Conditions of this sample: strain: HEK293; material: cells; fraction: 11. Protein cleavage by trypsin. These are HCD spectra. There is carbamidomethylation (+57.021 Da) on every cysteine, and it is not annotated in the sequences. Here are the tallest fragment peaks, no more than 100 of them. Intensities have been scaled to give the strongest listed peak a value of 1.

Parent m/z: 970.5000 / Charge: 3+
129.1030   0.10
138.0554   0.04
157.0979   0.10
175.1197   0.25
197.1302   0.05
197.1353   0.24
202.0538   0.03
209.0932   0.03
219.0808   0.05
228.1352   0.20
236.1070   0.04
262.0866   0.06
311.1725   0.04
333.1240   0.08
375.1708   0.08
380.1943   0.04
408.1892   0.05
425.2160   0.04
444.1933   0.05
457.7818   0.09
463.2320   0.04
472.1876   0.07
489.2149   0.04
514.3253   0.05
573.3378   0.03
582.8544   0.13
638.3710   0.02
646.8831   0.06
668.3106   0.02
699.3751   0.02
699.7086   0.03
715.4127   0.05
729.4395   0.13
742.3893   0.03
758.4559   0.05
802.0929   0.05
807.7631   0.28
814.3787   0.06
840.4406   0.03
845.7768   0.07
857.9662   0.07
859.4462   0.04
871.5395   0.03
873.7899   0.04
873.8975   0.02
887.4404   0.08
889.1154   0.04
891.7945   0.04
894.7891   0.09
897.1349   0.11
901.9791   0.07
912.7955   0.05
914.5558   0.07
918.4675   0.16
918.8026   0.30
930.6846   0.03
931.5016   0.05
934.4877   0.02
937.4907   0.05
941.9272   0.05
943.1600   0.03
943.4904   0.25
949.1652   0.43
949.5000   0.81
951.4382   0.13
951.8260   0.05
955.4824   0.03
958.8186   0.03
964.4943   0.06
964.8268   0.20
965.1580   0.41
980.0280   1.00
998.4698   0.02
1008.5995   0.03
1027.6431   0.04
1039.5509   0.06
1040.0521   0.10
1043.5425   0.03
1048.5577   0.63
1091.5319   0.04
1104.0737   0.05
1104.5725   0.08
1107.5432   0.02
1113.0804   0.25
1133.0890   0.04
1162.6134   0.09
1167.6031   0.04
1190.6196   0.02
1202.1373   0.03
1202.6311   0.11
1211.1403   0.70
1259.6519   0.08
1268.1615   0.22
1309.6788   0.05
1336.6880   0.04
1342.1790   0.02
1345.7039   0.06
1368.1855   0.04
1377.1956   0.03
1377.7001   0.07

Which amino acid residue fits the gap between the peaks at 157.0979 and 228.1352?
It works out to 71.0373, which fits alanine (A) (residue mass 71.0371).

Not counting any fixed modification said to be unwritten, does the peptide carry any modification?
Modified: yes (oxidation on M4).

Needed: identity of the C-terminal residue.
Residue: arginine (R).

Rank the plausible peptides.
- GVAM[+15.9949]NPVEHPFGGGNHQHIGKPSTIRR	very high

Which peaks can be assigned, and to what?
129.1030 → a2
157.0979 → b2
175.1197 → y1
197.1302 → internal-PV
219.0808 → internal-AM[+15.9949]
228.1352 → b3
262.0866 → internal-M[+15.9949]N
311.1725 → b4-CH4SO
333.1240 → internal-AM[+15.9949]N
375.1708 → b4
425.2160 → b5-CH4SO
457.7818 → y8 2+
463.2320 → internal-PVEH
472.1876 → b5-NH3
489.2149 → b5
514.3253 → y9 2+
582.8544 → y10 2+
638.3710 → y11-NH3 2+
646.8831 → y11 2+
668.3106 → b7-NH3
715.4127 → y12 2+
729.4395 → y6
814.3787 → b8
857.9662 → y16 2+
887.4404 → b9-CH4SO
894.7891 → y24 3+
914.5558 → y8
918.4675 → y25 3+
918.8026 → y25 3+ isotope
931.5016 → y17 2+
941.9272 → b18 2+
949.1652 → precursor-CH4SO 3+
949.5000 → precursor-CH4SO 3+ isotope
951.4382 → b9
964.4943 → precursor-H2O 3+
964.8268 → precursor-NH3 3+
965.1580 → precursor-NH3 3+ isotope
980.0280 → y18 2+
998.4698 → b19 2+
1027.6431 → y9
1039.5509 → y19-H2O 2+
1040.0521 → y19-NH3 2+
1048.5577 → y19 2+
1104.0737 → y20-H2O 2+
1104.5725 → y20-NH3 2+
1113.0804 → y20 2+
1162.6134 → y21 2+
1202.1373 → y22-H2O 2+
1202.6311 → y22-NH3 2+
1211.1403 → y22 2+
1259.6519 → y23-NH3 2+
1268.1615 → y23 2+
1368.1855 → b26 2+
1377.1956 → y25 2+
1377.7001 → y25 2+ isotope